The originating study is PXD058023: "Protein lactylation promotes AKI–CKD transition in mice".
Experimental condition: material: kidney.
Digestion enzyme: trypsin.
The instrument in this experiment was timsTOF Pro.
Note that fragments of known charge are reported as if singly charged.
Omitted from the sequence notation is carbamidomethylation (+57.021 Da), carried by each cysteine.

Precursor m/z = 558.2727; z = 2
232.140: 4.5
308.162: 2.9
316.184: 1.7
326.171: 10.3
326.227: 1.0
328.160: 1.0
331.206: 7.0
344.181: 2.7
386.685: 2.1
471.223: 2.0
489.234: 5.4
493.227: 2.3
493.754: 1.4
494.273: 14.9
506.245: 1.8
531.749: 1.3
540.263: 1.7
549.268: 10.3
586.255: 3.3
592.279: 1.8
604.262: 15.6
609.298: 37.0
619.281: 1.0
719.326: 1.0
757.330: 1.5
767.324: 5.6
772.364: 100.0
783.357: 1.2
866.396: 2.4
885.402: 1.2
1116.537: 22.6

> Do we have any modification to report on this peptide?
Yes, the peptide bears hydroxyisobutyrylation on K2.

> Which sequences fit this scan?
{"EK(+86.04)YDYVGR": "good, 90%"}

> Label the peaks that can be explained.
- 232.140: y2
- 316.184: a2
- 326.171: b2-H2O
- 331.206: y3
- 344.181: b2
- 386.685: y6++
- 471.223: b7++
- 489.234: b3-H2O
- 493.227: int(K(+86.04)YD)
- 493.754: y7++
- 494.273: y4
- 549.268: p-H2O++
- 592.279: y5-NH3
- 604.262: b4-H2O
- 609.298: y5
- 767.324: b5-H2O
- 772.364: y6
- 866.396: b6-H2O

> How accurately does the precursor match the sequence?
The computed m/z is 558.2720; the error is therefore +1.2 ppm.

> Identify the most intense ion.
m/z 772.364: y6, the last 6 residues (YDYVGR), charge 1+.

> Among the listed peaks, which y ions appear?
y2, y3, y4, y5, y6 and y7.

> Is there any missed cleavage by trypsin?
Zero missed sites.